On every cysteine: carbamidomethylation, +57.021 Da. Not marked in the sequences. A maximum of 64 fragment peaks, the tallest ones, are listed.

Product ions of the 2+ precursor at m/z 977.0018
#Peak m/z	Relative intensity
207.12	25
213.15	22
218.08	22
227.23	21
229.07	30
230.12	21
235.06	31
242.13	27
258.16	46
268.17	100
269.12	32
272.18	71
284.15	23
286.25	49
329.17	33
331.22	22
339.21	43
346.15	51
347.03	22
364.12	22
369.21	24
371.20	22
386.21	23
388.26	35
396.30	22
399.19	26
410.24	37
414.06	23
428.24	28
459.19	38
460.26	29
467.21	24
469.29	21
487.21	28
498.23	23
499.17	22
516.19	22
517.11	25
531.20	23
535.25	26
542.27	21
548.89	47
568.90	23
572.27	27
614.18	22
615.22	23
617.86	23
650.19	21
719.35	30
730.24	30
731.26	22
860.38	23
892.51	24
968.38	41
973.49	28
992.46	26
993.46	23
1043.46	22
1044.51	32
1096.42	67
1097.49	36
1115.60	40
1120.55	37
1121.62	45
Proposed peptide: SFVNNYLFFNGYVGLAK
Certainty: strong, 90%
Mods: none; Chemical formula: C95H133N21O24; Calculated mass: 1951.9832 Da; Error: +3.0 ppm; Backbone bonds with an ion: 7 of 16; Source protein: SPbeta prophage-derived uncharacterized protein YopQ (yopQ, O34448); Location: 383-399; Protein's organism: Bacillus subtilis; Precursor neutral mass: 1951.989 Da
Fragment ions: 218.08: y2, 331.22: y3, 388.26: y4, 487.21: y5, 650.19: y6, 1115.60: y10, 235.06: b2, 371.20: y4-NH3, 469.29: y5-H2O, 207.12: a2

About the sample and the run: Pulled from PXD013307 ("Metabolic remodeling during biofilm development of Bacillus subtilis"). The origin of the sample is Bacillus subtilis subsp. subtilis NCIB 3610 = ATCC 6051 = DSM 10. Sample conditions: strain: NCIB 3610; material: pellicle biofilm cells; time: 28 h. The digest was prepared with trypsin. Frag. method: HCD. Expect fragment mass errors of up to 0.5 m/z.